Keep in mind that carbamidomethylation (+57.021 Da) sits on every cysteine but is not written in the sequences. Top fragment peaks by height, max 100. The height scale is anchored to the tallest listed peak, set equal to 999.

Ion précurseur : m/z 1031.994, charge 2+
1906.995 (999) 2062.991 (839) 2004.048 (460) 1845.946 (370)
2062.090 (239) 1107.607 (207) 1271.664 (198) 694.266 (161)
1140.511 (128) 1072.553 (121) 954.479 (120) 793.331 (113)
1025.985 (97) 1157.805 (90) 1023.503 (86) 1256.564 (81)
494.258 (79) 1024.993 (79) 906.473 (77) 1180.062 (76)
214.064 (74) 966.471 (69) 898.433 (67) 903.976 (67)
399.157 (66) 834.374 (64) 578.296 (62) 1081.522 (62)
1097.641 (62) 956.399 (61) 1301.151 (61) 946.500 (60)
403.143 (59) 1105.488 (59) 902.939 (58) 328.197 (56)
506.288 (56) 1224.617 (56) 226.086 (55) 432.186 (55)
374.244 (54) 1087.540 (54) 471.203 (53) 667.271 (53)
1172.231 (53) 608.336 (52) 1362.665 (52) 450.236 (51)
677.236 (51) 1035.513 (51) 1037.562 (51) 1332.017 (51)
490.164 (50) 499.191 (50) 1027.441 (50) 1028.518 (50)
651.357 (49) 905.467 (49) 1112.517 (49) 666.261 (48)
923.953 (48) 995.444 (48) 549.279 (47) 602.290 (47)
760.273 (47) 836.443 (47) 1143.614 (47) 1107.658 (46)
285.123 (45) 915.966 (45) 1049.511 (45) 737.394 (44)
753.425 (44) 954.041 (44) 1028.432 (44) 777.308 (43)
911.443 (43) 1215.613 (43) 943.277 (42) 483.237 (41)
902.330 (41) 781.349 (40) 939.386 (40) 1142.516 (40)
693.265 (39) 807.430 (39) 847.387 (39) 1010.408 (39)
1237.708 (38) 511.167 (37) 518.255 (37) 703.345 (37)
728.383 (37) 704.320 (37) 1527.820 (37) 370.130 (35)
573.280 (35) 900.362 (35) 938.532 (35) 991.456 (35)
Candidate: NQCSGFVYAISVADQYIK
Estimated confidence: very high
Elemental formula: C92H139N23O29S
Bonds covered: 9 of 17
Protein: Beta-ketoacyl-[acyl-carrier-protein] synthase III (fabH, A0A1M5KWA8)
Measured neutral mass: 2061.973 Da
Order taken from the database: N1-C3, G5-F6, A13-K18
Ions assigned:
226.086 b2-NH3+
403.143 b3+
490.164 b4+
677.236 b6-NH3+
694.266 b6+
737.394 y6+
793.331 b7+
836.443 y7+
905.467 y8-H2O+
906.473 y8-NH3+
956.399 b8+
966.471 y17-NH3++
1010.408 b9-NH3+
1023.503 prec-NH3++
1027.441 b9+
1107.607 y10+
1112.517 a10+
1140.511 b10+
2062.991 prec+

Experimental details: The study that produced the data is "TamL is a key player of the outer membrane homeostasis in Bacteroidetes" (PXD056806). Organism of origin: Flavobacterium johnsoniae. Experimental condition: medium: CYE medium. The protease used was trypsin. The data come from timsTOF Pro.